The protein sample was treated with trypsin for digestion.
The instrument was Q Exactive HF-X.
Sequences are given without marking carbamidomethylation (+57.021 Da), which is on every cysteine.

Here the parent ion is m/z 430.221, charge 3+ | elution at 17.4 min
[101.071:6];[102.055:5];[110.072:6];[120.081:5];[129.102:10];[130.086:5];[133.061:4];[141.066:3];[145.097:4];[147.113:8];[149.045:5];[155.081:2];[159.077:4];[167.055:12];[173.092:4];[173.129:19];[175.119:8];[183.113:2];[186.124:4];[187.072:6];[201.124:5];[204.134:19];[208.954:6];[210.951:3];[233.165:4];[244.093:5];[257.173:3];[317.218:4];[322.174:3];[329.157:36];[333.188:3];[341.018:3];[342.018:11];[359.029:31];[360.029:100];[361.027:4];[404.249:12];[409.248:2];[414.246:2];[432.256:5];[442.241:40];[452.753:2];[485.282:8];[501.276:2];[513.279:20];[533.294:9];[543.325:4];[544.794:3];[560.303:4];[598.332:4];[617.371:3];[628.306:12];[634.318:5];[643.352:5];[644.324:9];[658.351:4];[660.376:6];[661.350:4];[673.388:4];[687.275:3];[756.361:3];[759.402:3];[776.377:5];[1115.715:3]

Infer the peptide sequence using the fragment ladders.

The uncharged mass of the precursor at m/z 430.221 (3+) is 1287.641 Da.

Take water plus a proton (19.018) as the start and read the y series from the C-terminus:
y1 147.113: +128.095 = K
y2 204.134: +57.021 = G
y3 317.218: +113.084 = L/I
y4 404.249: +87.031 = S
y5 533.294: +129.045 = E
y6 661.350: +128.056 = Q
y7 776.377: +115.027 = D
Between the last y ion and the whole peptide (MH+): 512.27 = a stretch of undetermined residues

The b ladder begins at 1.007 (a proton) and is read from the N-terminus:
b? 329.157: +328.150 = a stretch of undetermined residues
b? 442.241: +113.084 = L/I
b? 513.279: +71.038 = A
b? 628.306: +115.027 = D
b? 756.361: +128.055 = Q

The steps fix [gap 328.150]LADQESLGK, where a mass stands for residues that they leave open. L = Leu or Ile.

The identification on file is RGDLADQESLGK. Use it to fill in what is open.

The gap of 328.150 is RGD, calculated 328.150.
The whole peptide comes to 1287.642 Da, against 1287.641 measured.

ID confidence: very high
Ions assigned: 101.071 is immonium Q, 102.055 is immonium E, 129.102 is y1-H2O, 130.086 is y1-NH3, 147.113 is y1, 186.124 is y2-H2O, 204.134 is y2, 317.218 is y3, 322.174 is y6-H2O++, 329.157 is b3, 404.249 is y4, 414.246 is a4, 442.241 is b4, 485.282 is a5, 513.279 is b5, 533.294 is y5, 628.306 is b6, 644.324 is y6-NH3, 661.350 is y6, 756.361 is b7, 776.377 is y7